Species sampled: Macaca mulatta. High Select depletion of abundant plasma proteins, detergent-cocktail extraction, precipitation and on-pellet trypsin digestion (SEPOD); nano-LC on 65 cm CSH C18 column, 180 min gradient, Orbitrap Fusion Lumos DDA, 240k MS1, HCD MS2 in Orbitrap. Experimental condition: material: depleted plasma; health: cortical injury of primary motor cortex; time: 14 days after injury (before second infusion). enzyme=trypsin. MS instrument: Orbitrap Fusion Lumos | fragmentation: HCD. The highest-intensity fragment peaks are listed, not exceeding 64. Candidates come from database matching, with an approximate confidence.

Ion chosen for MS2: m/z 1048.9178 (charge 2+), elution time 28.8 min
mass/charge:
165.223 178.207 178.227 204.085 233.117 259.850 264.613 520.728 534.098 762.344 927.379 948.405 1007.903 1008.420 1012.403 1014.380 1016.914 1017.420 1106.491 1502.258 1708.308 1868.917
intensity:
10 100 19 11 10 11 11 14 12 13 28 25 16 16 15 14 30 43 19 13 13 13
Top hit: EDSC[+57.0215]QLGHSAGPC[+57.0215]MGM[+15.9949]TSR
Posterior probability: 30%
Also possible: EDSC[+57.0215]QLGHSAGPC[+57.0215]M[+15.9949]GMTSR, 30%
Too few site-determining ions to place the modification firmly.
Matched peaks for the leading candidate:
* 1012.40 = y9
* 927.38 = b8
* 1014.38 = b9
* 948.41 = y9-CH4SO
* 1016.91 = p-CH4SO++
* 1017.42 = p-CH4SO++ 13C